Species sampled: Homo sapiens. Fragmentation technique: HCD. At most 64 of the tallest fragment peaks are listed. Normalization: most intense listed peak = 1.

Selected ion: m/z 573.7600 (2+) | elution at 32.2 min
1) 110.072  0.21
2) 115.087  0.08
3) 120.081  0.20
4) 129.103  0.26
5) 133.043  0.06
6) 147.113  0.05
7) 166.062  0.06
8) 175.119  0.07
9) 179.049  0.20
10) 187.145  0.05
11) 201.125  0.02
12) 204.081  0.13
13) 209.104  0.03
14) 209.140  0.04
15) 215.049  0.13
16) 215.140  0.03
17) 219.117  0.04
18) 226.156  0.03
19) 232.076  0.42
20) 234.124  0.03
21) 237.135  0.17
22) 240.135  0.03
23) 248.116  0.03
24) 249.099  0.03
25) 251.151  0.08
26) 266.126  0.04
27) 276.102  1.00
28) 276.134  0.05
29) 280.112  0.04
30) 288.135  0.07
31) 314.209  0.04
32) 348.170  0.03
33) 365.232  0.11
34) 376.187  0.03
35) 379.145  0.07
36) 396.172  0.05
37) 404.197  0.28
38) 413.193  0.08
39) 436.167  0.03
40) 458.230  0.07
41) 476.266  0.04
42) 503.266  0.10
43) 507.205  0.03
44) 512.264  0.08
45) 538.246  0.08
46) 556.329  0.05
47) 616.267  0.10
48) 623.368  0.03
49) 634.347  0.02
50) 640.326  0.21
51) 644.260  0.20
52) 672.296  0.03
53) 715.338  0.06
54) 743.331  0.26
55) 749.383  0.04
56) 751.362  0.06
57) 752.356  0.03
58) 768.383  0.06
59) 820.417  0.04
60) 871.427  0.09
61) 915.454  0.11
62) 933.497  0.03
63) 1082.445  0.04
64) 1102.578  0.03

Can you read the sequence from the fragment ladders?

Precursor m/z 573.7600 at 2+ works out to 1145.505 Da neutral mass.

y series, C-terminal residue first, counted from water plus a proton (19.018):
y1 179.049: +160.031 = C(+57.02)
y2 276.102: +97.053 = P
y3 404.197: +128.095 = K
y4 503.266: +99.069 = V
y5 640.326: +137.060 = H
y6 768.383: +128.057 = Q
y7 915.454: +147.071 = F
Remainder from the last y ion to MH+: 231.06 = a gap (could be A + C(+57.02), in either order)

b ions: N-terminus first, starting mass one proton (1.007):
b2 232.076: +231.069 = a gap (could be A + C(+57.02), in either order)
b3 379.145: +147.069 = F
b4 507.205: +128.060 = Q
b5 644.260: +137.055 = H
b6 743.331: +99.071 = V
b7 871.427: +128.096 = K
Last b -> MH+ - H2O (whole peptide): 257.08 = a gap (could be C(+57.02) + P, in either order)

Reading, N- to C-terminus: {231.069}FQHVKPC[+57.0215] (unresolved stretches are given as masses).

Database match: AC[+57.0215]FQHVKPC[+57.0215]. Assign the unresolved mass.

231.069 Da is AC[+57.0215], whose residues add up to 231.068.
The whole peptide comes to 1145.511 Da, against 1145.505 measured.

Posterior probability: 90%
Peaks accounted for: [(110.072, "imm H"), (120.081, "imm F"), (133.043, "imm C(cam)"), (179.049, "y1"), (204.081, "a2"), (209.140, "internal-HV-CO"), (226.156, "internal-KP"), (232.076, "b2"), (237.135, "internal-HV"), (266.126, "internal-QH"), (276.102, "y2"), (276.134, "internal-FQ"), (365.232, "internal-HVK"), (376.187, "y6-NH3++"), (379.145, "b3"), (404.197, "y3"), (413.193, "internal-FQH"), (436.167, "internal-C[+57.0215]FQ"), (458.230, "y7++"), (503.266, "y4"), (507.205, "b4"), (512.264, "internal-FQHV"), (538.246, "y8++"), (616.267, "a5"), (640.326, "y5"), (644.260, "b5"), (715.338, "a6"), (743.331, "b6"), (751.362, "y6-NH3"), (768.383, "y6"), (871.427, "b7"), (915.454, "y7")]